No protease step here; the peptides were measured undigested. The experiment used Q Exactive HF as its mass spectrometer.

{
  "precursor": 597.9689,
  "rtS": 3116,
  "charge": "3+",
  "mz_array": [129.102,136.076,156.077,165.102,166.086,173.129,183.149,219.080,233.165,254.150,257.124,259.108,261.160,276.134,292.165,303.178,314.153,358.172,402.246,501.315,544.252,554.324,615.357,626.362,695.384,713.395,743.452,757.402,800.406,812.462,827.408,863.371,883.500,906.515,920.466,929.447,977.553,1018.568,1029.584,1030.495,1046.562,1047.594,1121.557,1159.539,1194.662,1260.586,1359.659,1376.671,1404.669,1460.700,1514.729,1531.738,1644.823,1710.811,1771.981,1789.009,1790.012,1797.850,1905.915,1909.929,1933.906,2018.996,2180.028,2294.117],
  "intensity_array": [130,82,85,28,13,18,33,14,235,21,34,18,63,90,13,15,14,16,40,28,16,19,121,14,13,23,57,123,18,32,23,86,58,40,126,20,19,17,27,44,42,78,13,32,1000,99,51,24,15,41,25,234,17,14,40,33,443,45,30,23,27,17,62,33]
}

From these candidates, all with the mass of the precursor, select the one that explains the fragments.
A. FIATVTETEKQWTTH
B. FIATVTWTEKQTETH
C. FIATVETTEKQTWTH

The peptide is FIATVTETEKQWTTH (A).

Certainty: 99%
Labelled peaks: 156.077 = y1, 233.165 = a2, 257.124 = y2, 261.160 = b2, 358.172 = y3, 544.252 = y4, 800.406 = y6, 929.447 = y7, 1030.495 = y8, 1159.539 = y9, 1260.586 = y10, 1359.659 = y11, 1460.700 = y12, 1531.738 = y13, 1644.823 = y14
Probable co-eluting peptide: ERNLLSVAYKNVVGAR, charge 3, m/z 597.01; its peaks: 303.178 = y3, 402.246 = y4, 501.315 = y5, 615.357 = y6, 626.362 = b5, 713.395 = b6, 743.452 = y7, 812.462 = b7, 883.500 = b8, 906.515 = y8, 977.553 = y9, 1046.562 = b9